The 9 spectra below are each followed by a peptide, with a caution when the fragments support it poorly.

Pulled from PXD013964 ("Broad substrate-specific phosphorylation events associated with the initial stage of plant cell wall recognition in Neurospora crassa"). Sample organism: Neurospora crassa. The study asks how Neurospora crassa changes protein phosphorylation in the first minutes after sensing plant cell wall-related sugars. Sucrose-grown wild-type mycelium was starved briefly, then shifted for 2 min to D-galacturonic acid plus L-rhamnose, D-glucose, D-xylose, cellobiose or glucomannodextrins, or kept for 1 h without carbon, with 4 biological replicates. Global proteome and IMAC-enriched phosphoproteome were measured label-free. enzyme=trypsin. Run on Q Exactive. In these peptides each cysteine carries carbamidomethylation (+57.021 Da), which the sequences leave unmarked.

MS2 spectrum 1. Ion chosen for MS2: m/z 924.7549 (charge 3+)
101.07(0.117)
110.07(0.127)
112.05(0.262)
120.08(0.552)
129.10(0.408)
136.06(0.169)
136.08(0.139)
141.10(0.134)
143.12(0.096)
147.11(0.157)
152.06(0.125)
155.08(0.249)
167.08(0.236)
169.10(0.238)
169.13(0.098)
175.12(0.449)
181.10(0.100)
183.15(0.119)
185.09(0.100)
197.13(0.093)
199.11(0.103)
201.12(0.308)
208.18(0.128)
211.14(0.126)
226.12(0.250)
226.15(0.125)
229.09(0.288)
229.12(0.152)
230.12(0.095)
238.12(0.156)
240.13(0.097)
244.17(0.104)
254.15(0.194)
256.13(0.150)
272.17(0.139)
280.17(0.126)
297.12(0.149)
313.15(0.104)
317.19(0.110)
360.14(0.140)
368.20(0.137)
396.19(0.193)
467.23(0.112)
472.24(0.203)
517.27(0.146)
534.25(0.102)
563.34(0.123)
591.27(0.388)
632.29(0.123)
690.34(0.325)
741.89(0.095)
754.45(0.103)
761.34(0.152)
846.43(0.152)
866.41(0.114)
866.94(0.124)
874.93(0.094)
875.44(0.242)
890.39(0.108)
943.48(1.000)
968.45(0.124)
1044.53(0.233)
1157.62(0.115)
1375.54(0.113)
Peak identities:
  175.12 y1
  534.25 y5
  591.27 y6
  690.34 y7
  846.43 y9
  943.48 y10
  472.24 y10(2+)
  1044.53 y11
  1157.62 y12
  866.41 b22-H3PO4(2+)
  143.12 a2
  229.09 int GGGG
  238.12 int PSA-H2O
  254.15 int PGV
  256.13 int PSA
  360.14 int GGMN
  110.07 immonium H
ID: GLPTHGSGGGGGGGSGS[Phospho]PSALTPGVVGGGMNR
P(correct): 40%
Other possibilities: GLPTHGS[Phospho]GGGGGGGSGSPSALTPGVVGGGMNR (prob. 15%); GLPTHGSGGGGGGGSGSPS[Phospho]ALTPGVVGGGMNR (prob. 15%); GLPT[Phospho]HGSGGGGGGGSGSPSALTPGVVGGGMNR (prob. 15%)

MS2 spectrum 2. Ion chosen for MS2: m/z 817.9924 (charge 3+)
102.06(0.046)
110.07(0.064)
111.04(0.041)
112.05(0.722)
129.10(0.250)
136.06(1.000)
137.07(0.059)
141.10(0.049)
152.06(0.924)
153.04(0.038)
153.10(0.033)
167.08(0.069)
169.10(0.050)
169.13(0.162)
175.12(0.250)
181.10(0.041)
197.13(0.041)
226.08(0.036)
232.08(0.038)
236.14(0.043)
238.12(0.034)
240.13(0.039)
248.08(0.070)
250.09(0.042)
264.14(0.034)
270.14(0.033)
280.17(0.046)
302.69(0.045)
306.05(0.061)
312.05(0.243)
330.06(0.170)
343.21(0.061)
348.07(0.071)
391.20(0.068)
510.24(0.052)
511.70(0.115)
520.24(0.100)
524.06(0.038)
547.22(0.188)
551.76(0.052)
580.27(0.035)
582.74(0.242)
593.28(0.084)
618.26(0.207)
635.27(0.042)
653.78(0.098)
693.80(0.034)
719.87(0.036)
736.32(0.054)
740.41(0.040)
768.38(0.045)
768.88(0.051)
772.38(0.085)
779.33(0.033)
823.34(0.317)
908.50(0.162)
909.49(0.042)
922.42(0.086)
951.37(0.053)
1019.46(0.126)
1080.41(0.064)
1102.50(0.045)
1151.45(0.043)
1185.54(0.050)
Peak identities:
  175.12 y1
  520.24 y4
  635.27 y5
  736.32 y6
  823.34 y7
  922.42 y8
  1019.46 y9
  510.24 y9(2+)
  391.20 b3
  951.37 b8
  1080.41 b9
  1151.45 b10
  1102.50 y10-H3PO4
  551.76 y10-H3PO4(2+)
  102.06 immonium E
ID: KFDSQDDDEATT[Phospho]PVSTDETDR
P(correct): 98%
Modifications: phosphorylation on T12 | Residues the ladder does not order: K1-D3, S4-D8, T11-T12, E18-D20

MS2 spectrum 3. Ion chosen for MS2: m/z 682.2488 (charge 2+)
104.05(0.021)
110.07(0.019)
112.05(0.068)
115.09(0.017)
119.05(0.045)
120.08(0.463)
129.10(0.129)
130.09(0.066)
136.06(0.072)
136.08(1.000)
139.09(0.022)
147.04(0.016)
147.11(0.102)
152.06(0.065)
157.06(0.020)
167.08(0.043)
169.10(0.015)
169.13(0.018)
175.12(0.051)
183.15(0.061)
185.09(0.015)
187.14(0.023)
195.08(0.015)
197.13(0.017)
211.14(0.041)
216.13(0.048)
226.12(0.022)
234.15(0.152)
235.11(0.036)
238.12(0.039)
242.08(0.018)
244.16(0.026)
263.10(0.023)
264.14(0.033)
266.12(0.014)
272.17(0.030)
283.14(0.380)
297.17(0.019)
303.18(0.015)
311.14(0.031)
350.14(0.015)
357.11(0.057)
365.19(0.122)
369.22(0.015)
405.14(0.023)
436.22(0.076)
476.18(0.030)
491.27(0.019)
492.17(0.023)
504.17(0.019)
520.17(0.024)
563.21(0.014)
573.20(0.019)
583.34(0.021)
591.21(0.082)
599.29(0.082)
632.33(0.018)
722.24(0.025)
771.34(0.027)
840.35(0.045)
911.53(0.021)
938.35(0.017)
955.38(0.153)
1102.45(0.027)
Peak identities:
  147.11 y1
  234.15 y2
  365.19 y3
  436.22 y4
  599.29 y5
  771.34 y7
  311.14 b2
  129.10 y1-H2O
  130.09 y1-NH3
  216.13 y2-H2O
  840.35 y8-H3PO4
  955.38 y9-H3PO4
  1102.45 y10-H3PO4
  283.14 a2
  235.11 int YA
  263.10 int FD
  350.14 int DYA
  104.05 immonium M
  120.08 immonium F
  136.08 immonium Y
ID: YFDS[Phospho]GDYAMSK
P(correct): 99%
Modifications: phosphorylation on S4 | Residues the ladder does not order: Y1-F2, D3-S4, G5-D6

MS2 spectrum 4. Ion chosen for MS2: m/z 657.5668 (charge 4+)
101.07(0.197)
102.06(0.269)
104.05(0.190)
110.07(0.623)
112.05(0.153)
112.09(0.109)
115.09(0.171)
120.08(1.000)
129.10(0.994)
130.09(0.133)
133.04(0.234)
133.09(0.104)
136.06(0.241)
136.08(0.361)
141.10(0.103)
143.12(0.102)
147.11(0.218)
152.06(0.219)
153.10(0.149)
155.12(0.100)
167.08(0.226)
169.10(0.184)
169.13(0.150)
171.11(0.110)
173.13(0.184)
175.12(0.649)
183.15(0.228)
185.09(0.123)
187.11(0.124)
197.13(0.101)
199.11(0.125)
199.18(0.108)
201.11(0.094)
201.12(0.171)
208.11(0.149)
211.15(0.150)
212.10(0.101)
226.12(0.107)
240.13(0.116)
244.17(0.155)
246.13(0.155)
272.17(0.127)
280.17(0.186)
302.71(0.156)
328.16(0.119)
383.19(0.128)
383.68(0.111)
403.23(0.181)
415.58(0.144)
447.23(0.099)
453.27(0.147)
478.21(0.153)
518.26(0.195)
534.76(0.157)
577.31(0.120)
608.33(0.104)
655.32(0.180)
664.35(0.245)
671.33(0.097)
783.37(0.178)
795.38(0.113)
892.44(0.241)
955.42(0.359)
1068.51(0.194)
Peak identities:
  175.12 y1
  403.23 y3
  518.26 y4
  655.32 y5
  328.16 y5(2+)
  783.37 y6
  955.42 y8
  478.21 y8(2+)
  1068.51 y9
  534.76 y9(2+)
  671.33 y11(2+)
  211.15 b2
  383.19 y6-H2O(2+)
  383.68 y6-NH3(2+)
  280.17 b3-H2O
  183.15 a2
  101.07 immonium Q
  104.05 immonium M
  110.07 immonium H
  112.09 immonium R-NH3
  133.04 immonium C(cam)
ID: LPSIPRPNMS[Phospho]ICILGDQHDIDR
P(correct): 55%
Other possibilities: LPS[Phospho]IPRPNMSICILGDQHDIDR (prob. 35%)

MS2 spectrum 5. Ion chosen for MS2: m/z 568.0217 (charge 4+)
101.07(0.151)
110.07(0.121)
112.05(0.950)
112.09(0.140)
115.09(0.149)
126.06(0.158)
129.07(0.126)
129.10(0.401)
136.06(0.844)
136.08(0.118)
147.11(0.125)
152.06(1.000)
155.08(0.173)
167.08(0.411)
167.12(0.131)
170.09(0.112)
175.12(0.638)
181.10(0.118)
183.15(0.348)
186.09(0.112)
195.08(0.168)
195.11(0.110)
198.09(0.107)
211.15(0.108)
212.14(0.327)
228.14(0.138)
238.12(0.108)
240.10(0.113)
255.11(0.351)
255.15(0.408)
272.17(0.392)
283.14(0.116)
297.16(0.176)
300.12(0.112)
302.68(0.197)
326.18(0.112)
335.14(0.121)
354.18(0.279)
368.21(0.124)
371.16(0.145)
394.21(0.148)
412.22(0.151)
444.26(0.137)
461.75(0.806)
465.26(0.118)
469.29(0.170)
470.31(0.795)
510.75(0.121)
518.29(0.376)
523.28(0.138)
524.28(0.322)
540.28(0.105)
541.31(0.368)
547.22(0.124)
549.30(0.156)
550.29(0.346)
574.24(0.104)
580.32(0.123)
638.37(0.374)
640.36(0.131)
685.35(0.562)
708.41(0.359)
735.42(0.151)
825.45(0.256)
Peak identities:
  175.12 y1
  444.26 y4
  541.31 y5
  638.37 y6
  735.42 y7
  368.21 y7(2+)
  465.26 y9(2+)
  524.28 y5-NH3
  101.07 immonium Q
  112.09 immonium R-NH3
ID: EPGS[Phospho]PDVQQQPPPPPPPPTAR
P(correct): 90%
Modifications: phosphorylation on S4 | Residues the ladder does not order: E1-P12, P18-A20

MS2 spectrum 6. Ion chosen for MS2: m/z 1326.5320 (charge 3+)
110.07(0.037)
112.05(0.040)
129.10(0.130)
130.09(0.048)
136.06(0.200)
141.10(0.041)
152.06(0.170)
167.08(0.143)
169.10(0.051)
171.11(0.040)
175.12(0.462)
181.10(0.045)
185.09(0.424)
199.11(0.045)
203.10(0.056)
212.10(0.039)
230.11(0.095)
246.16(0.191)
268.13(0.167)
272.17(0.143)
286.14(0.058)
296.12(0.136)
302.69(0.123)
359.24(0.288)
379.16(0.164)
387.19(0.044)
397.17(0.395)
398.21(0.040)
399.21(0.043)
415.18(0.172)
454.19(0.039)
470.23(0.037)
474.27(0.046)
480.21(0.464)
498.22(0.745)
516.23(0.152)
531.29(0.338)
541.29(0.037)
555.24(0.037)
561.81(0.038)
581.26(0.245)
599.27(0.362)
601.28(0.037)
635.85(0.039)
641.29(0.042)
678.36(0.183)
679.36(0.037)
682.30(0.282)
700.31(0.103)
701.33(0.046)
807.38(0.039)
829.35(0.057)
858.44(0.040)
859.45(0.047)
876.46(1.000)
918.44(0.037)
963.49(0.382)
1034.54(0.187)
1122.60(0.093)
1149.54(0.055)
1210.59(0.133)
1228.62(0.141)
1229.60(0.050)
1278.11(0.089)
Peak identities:
  175.12 y1
  246.16 y2
  359.24 y3
  474.27 y4
  531.29 y5
  678.36 y6
  876.46 y8
  963.49 y9
  1034.54 y10
  1149.54 y11
  415.18 b4
  516.23 b5
  858.44 y8-H2O
  296.12 b3-H2O
  397.17 b4-H2O
  498.22 b5-H2O
  599.27 b6-H2O
  700.31 b7-H2O
  829.35 b8-H2O
  185.09 a2
  286.14 a3
  387.19 a4
  171.11 int PT-CO
  181.10 int PT-H2O
  199.11 int PT
  203.10 int TT
  641.29 int PTAQQD
ID: [Gln->pyro-Glu]-QTTTTTTEPTAQQDQES[Phospho]NDNNDDDDDASPTFGDLAR
P(correct): 20%
Other possibilities: [Gln->pyro-Glu]-QT[Phospho]TTTTTEPTAQQDQESNDNNDDDDDASPTFGDLAR (prob. 15%); [Gln->pyro-Glu]-QTTTTTTEPT[Phospho]AQQDQESNDNNDDDDDASPTFGDLAR (prob. 15%); [Gln->pyro-Glu]-QTT[Phospho]TTTTEPTAQQDQESNDNNDDDDDASPTFGDLAR (prob. 10%)

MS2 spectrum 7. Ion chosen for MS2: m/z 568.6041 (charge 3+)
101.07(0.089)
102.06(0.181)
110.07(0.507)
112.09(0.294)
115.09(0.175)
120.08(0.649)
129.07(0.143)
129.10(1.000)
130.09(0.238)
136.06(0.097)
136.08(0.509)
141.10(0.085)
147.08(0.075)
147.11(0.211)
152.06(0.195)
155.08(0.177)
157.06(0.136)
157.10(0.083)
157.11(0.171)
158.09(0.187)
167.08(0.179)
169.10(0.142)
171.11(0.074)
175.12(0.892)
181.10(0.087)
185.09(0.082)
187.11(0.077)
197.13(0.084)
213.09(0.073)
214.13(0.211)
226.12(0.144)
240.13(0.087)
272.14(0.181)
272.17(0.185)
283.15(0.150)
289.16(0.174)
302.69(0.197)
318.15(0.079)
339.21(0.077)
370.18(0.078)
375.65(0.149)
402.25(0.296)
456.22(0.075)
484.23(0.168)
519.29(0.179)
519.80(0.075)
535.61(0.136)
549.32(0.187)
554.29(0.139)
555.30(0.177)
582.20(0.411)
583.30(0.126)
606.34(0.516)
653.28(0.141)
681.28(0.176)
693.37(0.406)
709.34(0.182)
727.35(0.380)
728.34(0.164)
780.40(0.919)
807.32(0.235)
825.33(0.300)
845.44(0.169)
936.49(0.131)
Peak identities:
  175.12 y1
  289.16 y2
  402.25 y3
  549.32 y4
  606.34 y5
  693.37 y6
  780.40 y7
  936.49 y9
  214.13 b2
  582.20 b5
  681.28 b6
  825.33 b8
  157.11 y1-H2O
  158.09 y1-NH3
  272.14 y2-NH3
  283.15 b3-H3PO4
  370.18 b4-H3PO4
  484.23 b5-H3PO4
  583.30 b6-H3PO4
  375.65 b7-H2O(2+)
  727.35 b8-H3PO4
  807.32 b8-H2O
  653.28 a6
  129.10 int GV-CO
  157.10 int GV
  169.10 int VS-H2O
  187.11 int VS
  112.09 immonium R-NH3
  120.08 immonium F
ID: RGS[Phospho]SNVSGVSSGFLNR
P(correct): 75%
Other possibilities: RGSS[Phospho]NVSGVSSGFLNR (prob. 15%)

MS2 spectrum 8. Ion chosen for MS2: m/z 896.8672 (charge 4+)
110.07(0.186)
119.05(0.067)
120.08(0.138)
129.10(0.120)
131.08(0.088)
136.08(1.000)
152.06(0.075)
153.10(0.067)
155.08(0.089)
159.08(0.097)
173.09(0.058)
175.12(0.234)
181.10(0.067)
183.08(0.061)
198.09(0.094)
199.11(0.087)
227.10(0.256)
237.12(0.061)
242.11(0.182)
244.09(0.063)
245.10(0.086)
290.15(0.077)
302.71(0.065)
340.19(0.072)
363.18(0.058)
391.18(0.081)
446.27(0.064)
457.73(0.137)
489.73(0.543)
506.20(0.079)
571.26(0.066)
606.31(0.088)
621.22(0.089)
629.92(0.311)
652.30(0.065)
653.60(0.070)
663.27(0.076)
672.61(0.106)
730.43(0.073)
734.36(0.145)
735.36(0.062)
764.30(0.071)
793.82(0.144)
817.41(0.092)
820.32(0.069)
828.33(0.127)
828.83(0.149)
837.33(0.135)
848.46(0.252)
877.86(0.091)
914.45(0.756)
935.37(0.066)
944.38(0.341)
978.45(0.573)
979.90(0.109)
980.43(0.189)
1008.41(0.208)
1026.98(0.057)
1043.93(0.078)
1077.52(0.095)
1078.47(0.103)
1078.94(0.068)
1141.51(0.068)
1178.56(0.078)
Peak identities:
  175.12 y1
  446.27 y4
  606.31 y5
  734.36 y6
  978.45 y8
  489.73 y8(2+)
  1141.51 y9
  571.26 y9(2+)
  1078.47 y29(3+)
  914.45 y8-CH4SO
  457.73 y8-CH4SO(2+)
  1077.52 y9-CH4SO
  1178.56 y10-CH4SO
  183.08 b2-H3PO4
  391.18 b4-H3PO4
  506.20 b5-H3PO4
  621.22 b6-H3PO4
  820.32 b8-H3PO4
  793.82 b14-H3PO4(2+)
  837.33 b15-H3PO4(2+)
  944.38 b17-H3PO4(2+)
  979.90 b18-H3PO4(2+)
  1008.41 b19-H3PO4(2+)
  1043.93 b20-H3PO4(2+)
  131.08 int AS-CO
  155.08 int AT-H2O
  159.08 int AS
  173.09 int AT
  244.09 int DAG
  245.10 int PM[Oxidation]
  110.07 immonium H
  120.08 immonium F
  136.08 immonium Y
ID: [Acetyl]-S[Phospho]AAHDDAQHEHTFDSVDAGASATYPM[Oxidation]QCSALR
P(correct): 98%
Modifications: acetylation on the N-terminus, phosphorylation on S1 and oxidation on M26 | Residues the ladder does not order: S1-A3, H4-T23, P25-M26, S29-L31

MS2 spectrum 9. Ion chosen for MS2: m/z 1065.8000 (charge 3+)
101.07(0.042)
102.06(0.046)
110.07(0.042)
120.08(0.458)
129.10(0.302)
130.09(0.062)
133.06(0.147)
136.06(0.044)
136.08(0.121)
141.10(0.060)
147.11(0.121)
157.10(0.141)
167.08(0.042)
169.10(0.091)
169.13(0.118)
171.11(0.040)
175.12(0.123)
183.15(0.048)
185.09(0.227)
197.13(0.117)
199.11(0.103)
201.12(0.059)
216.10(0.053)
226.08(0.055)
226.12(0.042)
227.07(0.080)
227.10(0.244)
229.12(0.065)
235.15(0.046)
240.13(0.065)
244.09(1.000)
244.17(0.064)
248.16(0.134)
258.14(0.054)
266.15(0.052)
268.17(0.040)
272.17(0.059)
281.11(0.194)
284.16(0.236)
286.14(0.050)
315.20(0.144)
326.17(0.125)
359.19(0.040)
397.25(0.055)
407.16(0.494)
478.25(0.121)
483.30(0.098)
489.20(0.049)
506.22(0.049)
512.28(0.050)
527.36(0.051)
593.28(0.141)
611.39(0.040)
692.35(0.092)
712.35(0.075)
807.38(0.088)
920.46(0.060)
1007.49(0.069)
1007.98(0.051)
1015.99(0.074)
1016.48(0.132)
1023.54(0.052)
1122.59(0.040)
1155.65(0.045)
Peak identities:
  147.11 y1
  248.16 y2
  478.25 y4
  593.28 y5
  692.35 y6
  807.38 y7
  920.46 y8
  244.09 b2
  407.16 b3
  506.22 b4
  129.10 y1-H2O
  130.09 y1-NH3
  359.19 y3-H2O
  226.08 b2-H2O
  227.07 b2-NH3
  489.20 b4-NH3
  216.10 a2
  169.13 int VP-CO
  197.13 int VP
  199.11 int PE-CO
  201.12 int EV-CO
  227.10 int PE
  229.12 int EV
  240.13 int VSA-H2O
  258.14 int VSA
  326.17 int VPE
  101.07 immonium Q
  102.06 immonium E
  120.08 immonium F
  136.08 immonium Y
ID: DQYVPEVSALDFTQNSES[Phospho]GQLDVDTETK
P(correct): 35%
Other possibilities: DQYVPEVS[Phospho]ALDFTQNSESGQLDVDTETK (prob. 35%); DQYVPEVSALDFTQNS[Phospho]ESGQLDVDTETK (prob. 15%); DQYVPEVSALDFT[Phospho]QNSESGQLDVDTETK (prob. 5%)